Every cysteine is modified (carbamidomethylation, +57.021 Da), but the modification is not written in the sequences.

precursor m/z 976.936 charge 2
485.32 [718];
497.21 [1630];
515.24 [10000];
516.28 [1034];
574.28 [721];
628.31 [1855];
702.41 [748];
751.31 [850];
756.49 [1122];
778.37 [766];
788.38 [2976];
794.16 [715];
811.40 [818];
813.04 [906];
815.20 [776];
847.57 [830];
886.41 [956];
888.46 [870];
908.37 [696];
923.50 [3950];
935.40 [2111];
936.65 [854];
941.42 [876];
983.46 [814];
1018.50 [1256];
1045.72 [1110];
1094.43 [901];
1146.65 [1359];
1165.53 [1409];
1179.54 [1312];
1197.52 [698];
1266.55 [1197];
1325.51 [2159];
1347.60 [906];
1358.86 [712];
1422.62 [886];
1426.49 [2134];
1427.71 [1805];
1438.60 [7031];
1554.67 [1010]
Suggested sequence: VGEIQCSEDFCIPAGDR 0.99
Chemical formula: C80H125N23O30S2 | Theoretical neutral mass: 1951.8404 Da | Share of listed intensity explained: 62% | Backbone bonds with an ion: 8 of 16 | Order not shown by the fragments: V1-I4, E8-D9, P13-R17
Peaks accounted for: 497.21 (y5-H2O); 515.24 (y5); 516.28 (y5 isotope); 628.31 (y6); 756.49 (b7-H2O); 788.38 (y7); 886.41 (b8-NH3); 935.40 (y8); 1018.50 (b9); 1165.53 (b10); 1179.54 (y10); 1266.55 (y11); 1325.51 (b11); 1426.49 (y12); 1438.60 (b12); 1554.67 (y13)

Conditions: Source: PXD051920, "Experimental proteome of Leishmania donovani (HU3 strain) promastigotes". The biological source of the sample is Leishmania donovani. Sample details: strain: HU3; material: promastigote cells; time: mid-logarithmic growth phase; medium: RPMI with 10% fetal bovine serum and hemin. Protease used: trypsin. Acquisition instrument: LTQ Orbitrap Velos. MS2 resolution: low (0.5 m/z tolerance).